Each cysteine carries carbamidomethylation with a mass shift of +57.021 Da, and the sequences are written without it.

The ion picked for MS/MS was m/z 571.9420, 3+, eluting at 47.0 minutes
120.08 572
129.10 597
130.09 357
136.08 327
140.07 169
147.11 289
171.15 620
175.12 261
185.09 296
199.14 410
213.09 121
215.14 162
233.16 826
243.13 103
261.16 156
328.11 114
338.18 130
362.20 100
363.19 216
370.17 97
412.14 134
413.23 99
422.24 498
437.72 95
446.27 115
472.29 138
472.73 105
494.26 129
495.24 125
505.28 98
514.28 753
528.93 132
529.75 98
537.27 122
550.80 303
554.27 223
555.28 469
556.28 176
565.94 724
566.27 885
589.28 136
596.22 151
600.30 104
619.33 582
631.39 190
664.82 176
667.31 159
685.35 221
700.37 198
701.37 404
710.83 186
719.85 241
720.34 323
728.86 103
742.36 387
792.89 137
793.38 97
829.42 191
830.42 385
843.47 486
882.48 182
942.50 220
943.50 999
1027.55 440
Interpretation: ETDMHLLREPESEK - 99%
Calculated mass: 1712.8039 Da
Backbone bonds with an ion: 9 of 13
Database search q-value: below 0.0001
Protein's organism: Bacillus atrophaeus
Order not fixed by the main ion series: D3-M4, R8-E9, P10-E11, S12-E13
Fragment annotation:
y(1)	147.11
y(3)	363.19
y(5)	589.28
y(7)++	437.72
y(8)++	494.26
y(9)++	550.80
y(10)++	619.33
y(12)++	742.36
y(12)+++	495.24
y(13)++	792.89
y(13)+++	528.93
y(1)-H2O	129.10
y(1)-NH3	130.09
b(2)-H2O	213.09
b(3)-H2O	328.11
b(5)-H2O	596.22
b(11)-H2O++	667.31
b(12)-H2O++	710.83
parent-H2O+++	565.94
parent-NH3+++	566.27

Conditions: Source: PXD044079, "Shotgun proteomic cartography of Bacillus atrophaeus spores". The sample under study is from Bacillus atrophaeus ATCC 9372. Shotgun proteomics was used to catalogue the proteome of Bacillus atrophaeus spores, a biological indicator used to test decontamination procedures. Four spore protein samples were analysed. Protease: trypsin. What were the spectra measured on? Q Exactive HF.